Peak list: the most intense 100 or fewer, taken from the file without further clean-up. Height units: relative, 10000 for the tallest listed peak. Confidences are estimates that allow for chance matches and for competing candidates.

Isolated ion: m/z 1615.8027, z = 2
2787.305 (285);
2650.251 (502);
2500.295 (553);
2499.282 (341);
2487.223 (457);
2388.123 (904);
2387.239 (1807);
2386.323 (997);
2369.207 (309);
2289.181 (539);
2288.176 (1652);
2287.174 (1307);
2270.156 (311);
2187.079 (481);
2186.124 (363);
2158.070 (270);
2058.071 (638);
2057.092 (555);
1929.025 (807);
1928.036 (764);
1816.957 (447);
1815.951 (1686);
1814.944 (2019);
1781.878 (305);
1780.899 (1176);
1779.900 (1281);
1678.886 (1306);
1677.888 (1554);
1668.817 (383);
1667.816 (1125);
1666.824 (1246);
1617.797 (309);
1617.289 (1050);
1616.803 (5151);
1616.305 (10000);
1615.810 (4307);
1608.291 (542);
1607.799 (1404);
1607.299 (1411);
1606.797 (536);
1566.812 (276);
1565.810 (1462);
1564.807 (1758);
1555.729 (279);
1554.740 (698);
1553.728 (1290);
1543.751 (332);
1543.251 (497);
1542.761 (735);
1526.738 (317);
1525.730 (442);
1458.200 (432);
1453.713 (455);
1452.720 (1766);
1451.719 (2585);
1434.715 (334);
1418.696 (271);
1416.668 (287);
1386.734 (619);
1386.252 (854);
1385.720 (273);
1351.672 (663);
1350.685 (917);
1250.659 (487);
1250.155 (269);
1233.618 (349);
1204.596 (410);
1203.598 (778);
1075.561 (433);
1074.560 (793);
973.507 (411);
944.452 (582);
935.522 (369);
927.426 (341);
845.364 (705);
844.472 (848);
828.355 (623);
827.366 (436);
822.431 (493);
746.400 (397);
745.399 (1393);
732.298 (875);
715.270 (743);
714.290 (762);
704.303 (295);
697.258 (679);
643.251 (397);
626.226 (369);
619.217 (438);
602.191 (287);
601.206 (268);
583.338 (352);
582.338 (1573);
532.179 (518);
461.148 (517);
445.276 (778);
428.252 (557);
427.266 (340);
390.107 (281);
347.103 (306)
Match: ANC(+57.02)DASLIVTEELHLITFETEVYHQGLK, probability 99%
Modified residues: carbamidomethylation on C3
Matched intensity: 87%
Bonds covered: 21 of 27
Protein match: Signal transducer and activator of transcription 3 (STAT3, P40763)
Position in protein: 424-451
Observed mass: 3229.591 Da
Fragment assignments:
347.103,int(C(+57.02)DA)
390.107,int(NC(+57.02)D)
427.266,y4-H2O
428.252,y4-NH3
445.276,y4
461.148,b4
532.179,b5
582.338,y5
583.338,y5 isotope
601.206,b6-H2O
602.191,b6-NH3
619.217,b6
704.303,a7
714.290,b7-H2O
715.270,b7-NH3
732.298,b7
745.399,y6
746.400,y6 isotope
827.366,b8-H2O
828.355,b8-NH3
844.472,y7
927.426,b9-NH3
944.452,b9
973.507,y8
1074.560,y9
1075.561,y9 isotope
1203.598,y10
1204.596,y10 isotope
1250.155,y21^2+
1250.659,y21^2+ isotope
1350.685,y11
1351.672,y11 isotope
1385.720,y24^2+
1416.668,b13
1434.715,y12-NH3
1451.719,y12
1452.720,y12 isotope
1453.713,y12 2nd isotope
1525.730,a14
1526.738,a14 isotope
1542.761,b27^2+
1543.251,b27^2+ isotope
1543.751,b27^2+ 2nd isotope
1553.728,b14
1554.740,b14 isotope
1555.729,b14 2nd isotope
1564.807,y13
1565.810,y13 isotope
1566.812,y13 2nd isotope
1606.797,prec-H2O^2+
1607.299,prec-NH3^2+
1607.799,prec-NH3^2+ isotope
1608.291,prec-NH3^2+ 2nd isotope
1615.810,prec^2+
1616.305,prec^2+ isotope
1616.803,prec^2+ 2nd isotope
1617.289,prec^2+ 3rd isotope
1666.824,b15
1667.816,b15 isotope
1668.817,b15 2nd isotope
1677.888,y14
1678.886,y14 isotope
1779.900,b16
1780.899,b16 isotope
1781.878,b16 2nd isotope
1814.944,y15
1815.951,y15 isotope
1816.957,y15 2nd isotope
1928.036,y16
1929.025,y16 isotope
2057.092,y17
2058.071,y17 isotope
2186.124,y18
2270.156,y19-NH3
2287.174,y19
2288.176,y19 isotope
2289.181,y19 2nd isotope
2499.282,y21
2500.295,y21 isotope

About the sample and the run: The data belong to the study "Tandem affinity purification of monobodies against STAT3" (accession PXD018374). Sample source (organism): Homo sapiens. The instrument used was Q Exactive.